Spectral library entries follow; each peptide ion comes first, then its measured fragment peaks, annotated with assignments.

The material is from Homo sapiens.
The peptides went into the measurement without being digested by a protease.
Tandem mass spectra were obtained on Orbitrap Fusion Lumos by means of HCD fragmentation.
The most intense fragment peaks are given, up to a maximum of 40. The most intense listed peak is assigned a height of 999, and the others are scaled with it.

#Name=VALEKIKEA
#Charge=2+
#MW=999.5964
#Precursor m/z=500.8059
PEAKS
  830.499	999 <y7>
  451.272	725 <y8(2+)>
  415.753	698 <y7(2+)>
  171.113	682 <b2>
  143.118	601 <a2>
  717.415	544 <y6>
  901.535	490 <y8>
  588.372	383 <y5>
  201.087	354 <y2-H2O>
  129.102	330
  347.193	250 <y3>
  741.451	245
  371.229	204 <internal LEK>
  654.419	184 <b6>
  812.488	182 <y7-H2O>
  456.283	178 <b8(2+)>
  460.278	152 <y4>
  484.313	151 <internal LEKI>
  723.442	140
  699.403	127 <y6-H2O>
  555.350	122
  284.197	111 <b3>
  406.747	108 <y7-H2O(2+)>
  240.134	102
  628.369	101
  612.407	100
  610.356	96
  413.240	95 <b4>
  157.134	93 <internal AL-CO>
  465.287	92
  243.134	88 <internal LE>
  242.187	87 <internal KI>
  185.129	85 <internal AL>
  794.479	71
  110.072	64
  659.348	63
  219.097	63 <y2>
  483.240	62
  239.175	61
  492.296	61 <p-NH3(2+)>
Match confidence: 0.99

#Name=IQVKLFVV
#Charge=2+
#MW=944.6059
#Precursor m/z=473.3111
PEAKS
  369.128	999
  242.150	809 <b2>
  729.466	645 <b6>
  704.471	586 <y6>
  118.086	468 <y1>
  488.323	461 <internal VKLF>
  120.081	362 <imm F>
  131.118	362
  587.392	339
  559.397	309
  516.319	274
  217.155	271 <y2>
  225.124	269 <b2-NH3>
  828.535	229 <b7>
  815.504	225 <y7-NH3>
  582.398	216 <b5>
  616.382	214
  417.250	211
  698.425	208
  351.239	207
  605.402	204 <y5>
  400.773	197
  715.451	192
  832.530	187 <y7>
  460.328	175
  341.219	170 <b3>
  197.129	166
  599.355	164
  670.429	163
  555.339	159
  261.160	158 <internal LF>
  469.313	155 <b4>
  228.171	149 <internal VK>
  351.117	146
  359.217	132
  407.763	129
  564.387	125 <b5-H2O>
  129.102	124
  360.228	115 <internal LFV>
  687.456	111
Match confidence: 0.99

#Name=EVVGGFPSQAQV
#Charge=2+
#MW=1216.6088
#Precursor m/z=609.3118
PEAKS
  229.118	999 <b2>
  556.921	920
  201.123	684 <a2>
  629.326	632 <y6>
  228.134	452 <y2-H2O>
  313.150	436 <internal PSQ>
  355.070	400
  512.247	392 <internal PSQAQ>
  384.188	382 <internal PSQA>
  589.299	361 <b6>
  136.076	311
  558.899	306
  129.102	284
  310.175	284 <b3-H2O>
  424.220	282 <b5-H2O>
  295.139	269 <internal PSQ-H2O>
  120.081	269 <imm F>
  246.145	267 <y2>
  200.103	261 <internal QA>
  183.113	258
  490.228	235
  561.305	205 <a6>
  211.108	196 <b2-H2O>
  333.192	176
  612.299	176 <y6-NH3>
  571.288	162 <b6-H2O>
  118.086	145 <y1>
  972.481	140 <b10>
  282.181	138
  442.224	132
  901.442	132 <b9>
  311.135	126
  673.332	120
  401.214	119
  495.218	117
  216.098	113 <internal SQ>
  367.199	107 <b4-H2O>
  317.182	107 <y3>
  556.251	106
  744.368	104
Match confidence: 0.99

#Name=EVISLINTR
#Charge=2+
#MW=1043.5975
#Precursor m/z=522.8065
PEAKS
  703.410	999 <y6>
  816.495	632 <y7>
  201.123	480 <a2>
  503.294	422 <y4>
  616.378	292 <y5>
  229.118	235 <b2>
  390.210	166 <y3>
  183.113	126
  393.213	113
  411.224	83 <b4-H2O>
  211.108	76 <b2-H2O>
  173.129	71
  296.197	53
  324.192	46 <b3-H2O>
  682.361	39
  685.401	28 <y6-H2O>
  276.167	27 <y2>
  175.119	26 <y1>
  506.299	26
  132.102	23
  129.102	23
  795.442	23
  187.108	22
  798.493	21
  799.508	21
  373.183	21 <y3-NH3>
  465.749	20
  400.257	19
  486.268	19 <y4-NH3>
  120.081	18
  686.385	18 <y6-NH3>
  831.412	17
  136.076	17
  249.090	17
  219.135	16
  408.751	16 <y7(2+)>
  342.202	15 <b3>
  456.797	14
  429.234	14 <b4>
  399.750	14 <y7-H2O(2+)>
Match confidence: 0.99